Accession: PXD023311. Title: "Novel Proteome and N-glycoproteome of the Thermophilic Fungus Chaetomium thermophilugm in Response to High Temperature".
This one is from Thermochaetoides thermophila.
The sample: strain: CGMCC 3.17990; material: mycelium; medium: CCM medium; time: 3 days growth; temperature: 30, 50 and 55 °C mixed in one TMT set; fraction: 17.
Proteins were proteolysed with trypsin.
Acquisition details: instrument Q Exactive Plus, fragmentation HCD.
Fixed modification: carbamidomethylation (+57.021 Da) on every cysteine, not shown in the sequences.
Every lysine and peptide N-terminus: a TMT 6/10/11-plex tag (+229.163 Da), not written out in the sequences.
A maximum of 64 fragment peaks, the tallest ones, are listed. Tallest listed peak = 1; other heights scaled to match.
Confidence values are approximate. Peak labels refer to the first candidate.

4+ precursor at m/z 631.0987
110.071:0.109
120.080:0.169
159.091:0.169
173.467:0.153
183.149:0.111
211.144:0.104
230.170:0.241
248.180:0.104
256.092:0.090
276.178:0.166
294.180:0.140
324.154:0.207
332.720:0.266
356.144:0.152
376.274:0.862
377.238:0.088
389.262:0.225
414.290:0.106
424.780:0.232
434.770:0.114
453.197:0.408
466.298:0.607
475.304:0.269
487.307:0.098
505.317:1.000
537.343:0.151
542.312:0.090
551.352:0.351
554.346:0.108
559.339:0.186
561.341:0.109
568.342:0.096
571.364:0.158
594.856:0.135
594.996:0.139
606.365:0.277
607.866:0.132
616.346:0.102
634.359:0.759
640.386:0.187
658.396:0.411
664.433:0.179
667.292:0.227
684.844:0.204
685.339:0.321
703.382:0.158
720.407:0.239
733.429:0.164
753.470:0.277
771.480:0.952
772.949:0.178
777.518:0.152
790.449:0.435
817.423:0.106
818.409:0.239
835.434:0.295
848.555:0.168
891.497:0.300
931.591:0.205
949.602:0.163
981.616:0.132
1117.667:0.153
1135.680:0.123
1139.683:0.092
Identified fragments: {"376.274": "y1 +K", "505.317": "y2 +E", "606.365": "y3 +T", "720.407": "y4 +N", "835.434": "y5 +D", "414.290": "b2 +IA", "551.352": "b3 +H", "276.178": "b3^2", "664.433": "b4 +L", "332.720": "b4^2", "777.518": "b5 +L", "389.262": "b5^2", "848.555": "b6 +A", "424.780": "b6^2", "949.602": "b7 +T", "475.304": "b7^2", "1135.680": "b8 +W", "568.342": "b8^2", "487.307": "y2-H2O", "703.382": "y4-NH3", "817.423": "y5-H2O", "818.409": "y5-NH3", "684.844": "y10-H2O^2", "685.339": "y10-NH3^2", "931.591": "b7-H2O", "466.298": "b7-H2O^2", "1117.667": "b8-H2O", "559.339": "b8-H2O^2", "607.866": "b9-H2O^2", "324.154": "internal PPE", "356.144": "internal PEE", "453.197": "internal PPEE", "667.292": "internal PPEEVD", "110.071": "imm. H", "159.091": "imm. W", "230.170": "whole tag"}
Peptide: IAHLLATWPPEEVDNTEK
Certainty: 99%
Molecular formula: C109[13C]8H183N25[15N]2O34; Mass error: +1.1 ppm; Matched intensity: 60%; Cleavages seen: 12 of 17; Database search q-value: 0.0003; Protein: Uracil catabolism protein (CTHT_0027580, G0S764); Residues: 164-181; Species: Chaetomium thermophilum; Observed mass: 2520.366 Da